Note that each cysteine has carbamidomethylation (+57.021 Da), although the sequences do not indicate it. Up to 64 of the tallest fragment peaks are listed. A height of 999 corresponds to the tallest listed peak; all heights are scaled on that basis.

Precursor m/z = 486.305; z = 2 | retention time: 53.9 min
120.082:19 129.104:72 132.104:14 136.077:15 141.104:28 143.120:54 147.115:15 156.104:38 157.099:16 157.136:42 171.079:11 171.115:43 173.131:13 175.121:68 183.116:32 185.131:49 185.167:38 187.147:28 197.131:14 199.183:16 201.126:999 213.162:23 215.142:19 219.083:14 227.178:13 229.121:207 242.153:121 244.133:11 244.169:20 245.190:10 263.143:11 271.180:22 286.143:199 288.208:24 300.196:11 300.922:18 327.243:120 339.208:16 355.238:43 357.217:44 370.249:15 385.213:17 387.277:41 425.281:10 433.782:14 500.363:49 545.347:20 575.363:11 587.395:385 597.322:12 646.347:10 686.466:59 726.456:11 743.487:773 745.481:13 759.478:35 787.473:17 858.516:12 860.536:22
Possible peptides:
1. DIGVSLVIR | 99%
Calculated monoisotopic mass: 970.5811 Da
Intensity explained: 78%
Cleavages seen: 7 of 8
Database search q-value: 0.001
Precursor neutral mass: 970.595 Da
Order not shown by the fragments: D1-I2
Marked peaks: 175.121 [y1] | 288.208 [y2] | 387.277 [y3] | 500.363 [y4] | 587.395 [y5] | 686.466 [y6] | 743.487 [y7] | 229.121 [b2] | 286.143 [b3] | 385.213 [b4] | 271.180 [y2-NH3] | 370.249 [y3-NH3] | 726.456 [y7-NH3] | 201.126 [a2] | 357.217 [a4] | 129.104 [internal GV-CO] | 143.120 [internal IG-CO] | 157.099 [internal GV] | 171.115 [internal IG] | 185.167 [internal LV-CO] | 213.162 [internal LV] | 244.133 [internal GVS] | 300.196 [internal VSL]

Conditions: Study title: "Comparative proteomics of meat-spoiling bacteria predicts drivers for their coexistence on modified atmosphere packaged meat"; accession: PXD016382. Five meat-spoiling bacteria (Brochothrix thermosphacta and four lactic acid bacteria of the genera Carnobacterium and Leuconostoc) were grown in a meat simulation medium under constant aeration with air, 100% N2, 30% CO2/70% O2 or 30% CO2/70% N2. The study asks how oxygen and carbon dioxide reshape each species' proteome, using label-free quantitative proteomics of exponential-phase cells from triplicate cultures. The sample: material: bacterial cells; medium: meat simulation medium; time: exponential growth phase. Digestion was done with trypsin. The peptide ions were fragmented by HCD; the mass spectrometer was Q Exactive HF-X.